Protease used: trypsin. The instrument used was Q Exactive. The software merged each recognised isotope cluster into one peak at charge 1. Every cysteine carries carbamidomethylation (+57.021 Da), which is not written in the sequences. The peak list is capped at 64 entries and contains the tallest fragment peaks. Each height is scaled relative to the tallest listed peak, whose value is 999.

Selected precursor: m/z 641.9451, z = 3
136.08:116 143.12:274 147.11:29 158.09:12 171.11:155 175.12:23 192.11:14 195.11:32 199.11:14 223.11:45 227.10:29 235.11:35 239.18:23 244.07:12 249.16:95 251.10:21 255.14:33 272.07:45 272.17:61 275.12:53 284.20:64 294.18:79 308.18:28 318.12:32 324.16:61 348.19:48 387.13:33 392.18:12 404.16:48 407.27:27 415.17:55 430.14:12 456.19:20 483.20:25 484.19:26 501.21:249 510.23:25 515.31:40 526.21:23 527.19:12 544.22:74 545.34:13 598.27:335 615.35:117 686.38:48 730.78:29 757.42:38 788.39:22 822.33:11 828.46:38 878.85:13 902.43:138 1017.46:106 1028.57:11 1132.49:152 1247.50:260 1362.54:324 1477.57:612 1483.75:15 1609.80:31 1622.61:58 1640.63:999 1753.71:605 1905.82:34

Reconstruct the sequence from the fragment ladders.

The neutral mass calculated from the precursor m/z 641.9451 and charge 3+ is 1922.813 Da.

y ions in order from the C-terminus, measured from water plus a proton (19.018):
y1 175.12: +156.10 = R
y2 272.17: +97.05 = P
y4 515.31: +243.14 = a mass that would fit D + K, or R + S
y(n) 902.43: +387.12 = a gap of unknown composition
y(n) 1017.46: +115.03 = D
y(n) 1132.49: +115.03 = D
y(n) 1247.50: +115.01 = D
y(n) 1362.54: +115.04 = D
y(n) 1477.57: +115.03 = D
y(n) 1640.63: +163.06 = Y
y(n) 1753.71: +113.08 = L/I
From: last y ion; to: whole peptide (MH+); difference: 170.11 = a mass that would fit A + V, or G + L/I

b series from the N-terminal end, starting value H+ (1.007):
b2 171.11: +170.10 = a mass that would fit A + V, or G + L/I
b3 284.20: +113.09 = L/I

Result: {170.10}LYDDDDD{387.12}{243.14}PR, incomplete where a mass is shown. L stands for leucine or isoleucine, which have the same mass.

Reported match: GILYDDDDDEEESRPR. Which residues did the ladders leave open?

170.10 = GI (calculated 170.106)
387.12 = EEE (calculated 387.128)
243.14 = SR (calculated 243.133)
Total: 1922.813 Da calculated, 1922.813 Da from the precursor.

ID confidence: secure
Peak identities:
175.12  y1
272.17  y2
515.31  y4
902.43  y7
1017.46  y8
1132.49  y9
1247.50  y10
1362.54  y11
1477.57  y12
1640.63  y13
1753.71  y14
171.11  b2
284.20  b3
158.09  y1-NH3
255.14  y2-NH3
730.78  y12-NH3 2+
1622.61  y13-H2O
143.12  a2
136.08  imm. Y